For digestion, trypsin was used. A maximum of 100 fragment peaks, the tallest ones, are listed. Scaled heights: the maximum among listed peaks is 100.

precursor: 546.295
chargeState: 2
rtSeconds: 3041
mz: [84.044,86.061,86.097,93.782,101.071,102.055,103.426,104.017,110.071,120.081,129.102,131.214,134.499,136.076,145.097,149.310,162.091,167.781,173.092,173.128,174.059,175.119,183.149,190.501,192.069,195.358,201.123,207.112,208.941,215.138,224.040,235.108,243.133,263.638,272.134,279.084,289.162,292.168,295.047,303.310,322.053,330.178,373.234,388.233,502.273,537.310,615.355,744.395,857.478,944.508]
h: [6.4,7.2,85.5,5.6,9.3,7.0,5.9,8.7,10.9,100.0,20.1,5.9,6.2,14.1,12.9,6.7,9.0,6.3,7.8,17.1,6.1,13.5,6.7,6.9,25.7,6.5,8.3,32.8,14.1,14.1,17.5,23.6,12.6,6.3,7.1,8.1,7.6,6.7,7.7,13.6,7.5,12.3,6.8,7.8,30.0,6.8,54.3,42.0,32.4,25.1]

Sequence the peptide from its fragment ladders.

The 2+ precursor ion, m/z 546.295, has neutral mass 1090.575 Da.

y series, C-terminal end first, starting from the mass of water plus a proton (19.018):
y1 175.119: +156.101 = R
y2 289.162: +114.043 = N
y3 388.233: +99.071 = V
y4 502.273: +114.040 = N
y5 615.355: +113.082 = L/I
y6 744.395: +129.040 = E
y7 857.478: +113.083 = L/I
y8 944.508: +87.030 = S
Beyond the last y ion, up to the whole peptide (MH+): 147.07 = F

Peptide matched to the spectrum: FSLEINVNR, computed mass 1090.577 Da. The mass differences alone cannot distinguish L from I.

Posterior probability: 0.99
Peak annotations:
mz,ion
175.119,y1
289.162,y2
388.233,y3
502.273,y4
615.355,y5
744.395,y6
857.478,y7
944.508,y8
235.108,b2
272.134,y2-NH3
330.178,b3-H2O
207.112,a2
173.128,SL-CO internal
201.123,SL internal
215.138,LE-CO internal
243.133,LE internal
84.044,imm(E-H2O)
86.097,imm(L/I)
102.055,imm(E)
120.081,imm(F)